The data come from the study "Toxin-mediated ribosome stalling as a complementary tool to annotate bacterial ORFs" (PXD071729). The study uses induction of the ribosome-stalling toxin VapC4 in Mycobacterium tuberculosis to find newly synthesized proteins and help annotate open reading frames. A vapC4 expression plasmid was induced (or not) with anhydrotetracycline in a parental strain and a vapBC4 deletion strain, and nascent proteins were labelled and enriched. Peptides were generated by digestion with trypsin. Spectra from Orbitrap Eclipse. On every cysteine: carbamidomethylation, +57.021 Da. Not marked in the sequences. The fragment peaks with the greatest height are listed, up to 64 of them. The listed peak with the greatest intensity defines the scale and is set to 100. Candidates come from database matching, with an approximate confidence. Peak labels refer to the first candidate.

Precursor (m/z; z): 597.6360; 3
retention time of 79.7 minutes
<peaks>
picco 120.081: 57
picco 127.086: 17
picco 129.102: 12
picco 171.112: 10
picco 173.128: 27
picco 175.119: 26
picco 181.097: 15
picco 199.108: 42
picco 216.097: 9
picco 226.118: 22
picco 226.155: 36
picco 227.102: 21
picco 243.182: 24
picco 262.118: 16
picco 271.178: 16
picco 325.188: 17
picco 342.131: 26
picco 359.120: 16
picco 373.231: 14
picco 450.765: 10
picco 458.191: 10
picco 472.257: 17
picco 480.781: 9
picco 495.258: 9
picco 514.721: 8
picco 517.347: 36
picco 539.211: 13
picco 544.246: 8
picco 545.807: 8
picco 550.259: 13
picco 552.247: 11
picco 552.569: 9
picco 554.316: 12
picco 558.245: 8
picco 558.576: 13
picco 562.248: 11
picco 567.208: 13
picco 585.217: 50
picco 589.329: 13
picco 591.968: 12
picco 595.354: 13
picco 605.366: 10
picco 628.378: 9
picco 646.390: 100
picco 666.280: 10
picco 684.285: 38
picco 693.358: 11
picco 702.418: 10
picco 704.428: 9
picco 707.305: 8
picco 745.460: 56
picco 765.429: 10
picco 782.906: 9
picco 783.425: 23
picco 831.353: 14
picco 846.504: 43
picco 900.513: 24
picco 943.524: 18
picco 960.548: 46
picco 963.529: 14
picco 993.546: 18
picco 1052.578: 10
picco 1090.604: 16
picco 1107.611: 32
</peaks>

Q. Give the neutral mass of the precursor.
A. 1789.886 Da, which is the difference m/z − 1.00728 multiplied by 3.

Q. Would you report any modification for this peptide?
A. None.

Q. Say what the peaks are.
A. 120.081 is imm. F, 175.119 is y1, 199.108 is a2, 216.097 is int NT, 227.102 is b2, 262.118 is int FN, 342.131 is b3, 359.120 is int DAGD, 373.231 is y6^2, 480.781 is y8^2, 517.347 is y4, 545.807 is y9-NH3^2, 554.316 is y9^2, 567.208 is b6-H2O, 585.217 is b6, 591.968 is prec-NH3^3, 628.378 is y5-H2O, 646.390 is y5, 666.280 is b7-H2O, 684.285 is b7, 745.460 is y6, 782.906 is y14^2, 831.353 is b8, 846.504 is y7, 943.524 is y8-NH3, 960.548 is y8, 1090.604 is y9-NH3, 1107.611 is y9

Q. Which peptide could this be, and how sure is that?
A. PEDAGDVFNTVETIKR (confident, 99%)

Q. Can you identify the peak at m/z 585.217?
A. m/z: 585.217 | Ion: b6 | Description: the first 6 residues (PEDAGD), charge 1+

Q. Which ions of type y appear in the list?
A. y1, y4, y5, y6, y7, y8, y9 and y14.